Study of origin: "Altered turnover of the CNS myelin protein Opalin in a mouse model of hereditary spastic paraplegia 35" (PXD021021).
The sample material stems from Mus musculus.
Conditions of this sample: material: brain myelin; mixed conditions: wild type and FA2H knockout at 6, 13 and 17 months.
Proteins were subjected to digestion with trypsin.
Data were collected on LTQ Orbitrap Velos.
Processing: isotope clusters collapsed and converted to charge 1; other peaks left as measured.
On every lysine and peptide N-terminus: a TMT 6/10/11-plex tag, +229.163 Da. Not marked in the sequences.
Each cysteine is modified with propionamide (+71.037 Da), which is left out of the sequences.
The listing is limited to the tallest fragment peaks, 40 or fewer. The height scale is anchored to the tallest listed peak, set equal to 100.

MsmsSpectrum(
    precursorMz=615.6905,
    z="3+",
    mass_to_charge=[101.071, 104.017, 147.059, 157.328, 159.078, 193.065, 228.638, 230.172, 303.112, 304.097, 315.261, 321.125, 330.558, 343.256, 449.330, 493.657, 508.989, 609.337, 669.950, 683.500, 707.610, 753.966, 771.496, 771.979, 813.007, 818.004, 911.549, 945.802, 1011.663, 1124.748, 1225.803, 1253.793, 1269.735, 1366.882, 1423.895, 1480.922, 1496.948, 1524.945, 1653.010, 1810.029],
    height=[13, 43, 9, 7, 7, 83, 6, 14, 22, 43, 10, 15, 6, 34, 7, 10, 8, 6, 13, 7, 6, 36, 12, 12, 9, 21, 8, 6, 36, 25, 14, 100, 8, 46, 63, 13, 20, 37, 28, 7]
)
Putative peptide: LPVKDLELGTQC
Assignment confidence: high
Theoretical neutral mass: 1844.0483 Da
Error: +0.7 ppm
Intensity explained: 77%
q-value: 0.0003
Protein: Sodium- and chloride-dependent glycine transporter 2 (Slc6a5, Q761V0)
Protein positions: 788-799
Order not fixed by the main ion series: P2-D5
What each peak is:
  101.071 imm(Q)
  159.078 GT internal
  193.065 y1+
  230.172 whole tag
  303.112 y2-H2O+
  304.097 y2-NH3+
  315.261 a1+
  321.125 y2+
  343.256 b1+
  753.966 b10-H2O++
  818.004 b11-H2O++
  911.549 PVKDLE internal
  1011.663 b5+
  1124.748 b6+
  1225.803 a7+
  1253.793 b7+
  1366.882 b8+
  1423.895 b9+
  1496.948 a10+
  1524.945 b10+
  1653.010 b11+